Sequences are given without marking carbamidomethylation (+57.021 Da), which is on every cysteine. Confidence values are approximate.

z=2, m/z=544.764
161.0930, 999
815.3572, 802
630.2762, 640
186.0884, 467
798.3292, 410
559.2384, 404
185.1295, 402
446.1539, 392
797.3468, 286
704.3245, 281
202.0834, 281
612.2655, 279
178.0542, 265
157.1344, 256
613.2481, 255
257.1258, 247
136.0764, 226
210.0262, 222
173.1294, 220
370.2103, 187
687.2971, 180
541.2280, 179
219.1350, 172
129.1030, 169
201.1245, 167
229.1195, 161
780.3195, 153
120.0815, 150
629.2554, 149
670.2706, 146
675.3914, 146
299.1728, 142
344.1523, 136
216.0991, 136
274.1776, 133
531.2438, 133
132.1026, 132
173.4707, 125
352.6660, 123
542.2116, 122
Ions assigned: 157.1344 is internal LA-CO | 161.0930 is y(2) | 185.1295 is internal LA | 186.0884 is internal GQ | 201.1245 is internal DL-CO | 202.0834 is b(2) | 229.1195 is internal DL | 257.1258 is internal AGQ | 274.1776 is y(3) | 299.1728 is internal GQI | 370.2103 is internal LAGQ | 446.1539 is b(4) | 531.2438 is a(5) | 541.2280 is b(5)-H2O | 542.2116 is b(5)-NH3 | 559.2384 is b(5) | 612.2655 is b(6)-H2O | 613.2481 is b(6)-NH3 | 630.2762 is b(6) | 670.2706 is b(7)-NH3 | 687.2971 is b(7) | 797.3468 is b(8)-H2O | 798.3292 is b(8)-NH3 | 815.3572 is b(8)
Best candidate: NSEDLAGQIAA, secure
Mods: none
Chemical formula: C44H73N13O19
Theoretical neutral mass: 1087.5146 Da
Cleavages seen: 7 of 10
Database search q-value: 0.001
From protein: Exonuclease SbcC (KsCSTR_07100, Q1PZM2)
Residues: 133-143
Measured neutral mass: 1087.513 Da

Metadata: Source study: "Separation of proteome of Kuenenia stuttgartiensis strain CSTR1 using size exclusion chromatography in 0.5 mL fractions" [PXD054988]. Sampled organism(s): Candidatus Kuenenia stuttgartensis. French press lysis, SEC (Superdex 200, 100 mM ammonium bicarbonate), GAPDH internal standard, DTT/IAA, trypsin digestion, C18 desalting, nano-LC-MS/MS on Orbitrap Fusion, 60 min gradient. The sample: run type: fraction series; strain: CSTR1; material: cell extract; extract: size exclusion fraction F4 (0.5 mL); fraction: F4. Digestion: trypsin. Fragment spectra were generated by HCD and measured on Orbitrap Fusion.